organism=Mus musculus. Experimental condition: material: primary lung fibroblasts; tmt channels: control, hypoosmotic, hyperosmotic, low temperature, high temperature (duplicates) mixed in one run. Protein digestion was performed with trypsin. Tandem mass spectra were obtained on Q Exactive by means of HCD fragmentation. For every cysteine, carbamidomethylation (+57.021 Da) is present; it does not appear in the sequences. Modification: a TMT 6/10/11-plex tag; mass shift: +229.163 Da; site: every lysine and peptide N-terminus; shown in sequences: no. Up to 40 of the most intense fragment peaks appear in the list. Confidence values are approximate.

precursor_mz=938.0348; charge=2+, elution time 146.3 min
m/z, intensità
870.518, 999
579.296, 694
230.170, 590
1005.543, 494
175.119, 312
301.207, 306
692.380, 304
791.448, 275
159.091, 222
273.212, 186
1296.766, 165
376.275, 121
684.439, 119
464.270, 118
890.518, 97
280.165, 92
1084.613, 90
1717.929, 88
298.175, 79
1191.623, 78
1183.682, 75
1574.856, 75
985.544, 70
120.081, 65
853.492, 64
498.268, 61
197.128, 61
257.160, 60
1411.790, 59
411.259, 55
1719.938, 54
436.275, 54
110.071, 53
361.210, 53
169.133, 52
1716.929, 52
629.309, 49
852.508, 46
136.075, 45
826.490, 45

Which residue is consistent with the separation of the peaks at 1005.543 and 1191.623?
With a residue mass of 186.079, tryptophan (W) matches the gap of 186.080.

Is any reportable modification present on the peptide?
No reportable modification.

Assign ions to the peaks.
136.075 is immonium Y, 159.091 is immonium W, 169.133 is internal-PV-CO, 175.119 is y1, 197.128 is internal-PV, 230.170 is tag ion, 257.160 is y2-NH3, 273.212 is a1, 280.165 is internal-PVT-H2O, 298.175 is internal-PVT, 301.207 is b1, 411.259 is internal-PVTL, 436.275 is a2, 464.270 is b2, 579.296 is b3, 684.439 is y6, 692.380 is b4, 791.448 is b5, 852.508 is y7-H2O, 853.492 is y7-NH3, 870.518 is y7, 890.518 is b6, 985.544 is y8, 1005.543 is b7, 1084.613 is y9, 1183.682 is y10, 1191.623 is b8, 1296.766 is y11, 1411.790 is y12, 1574.856 is y13

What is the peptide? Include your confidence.
AYDLVVDWPVTLVR [99%]

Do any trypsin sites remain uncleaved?
Zero missed sites.

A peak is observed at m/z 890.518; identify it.
m/z 890.518 is assigned as b6, that is, the first 6 residues (AYDLVV), charge 1+.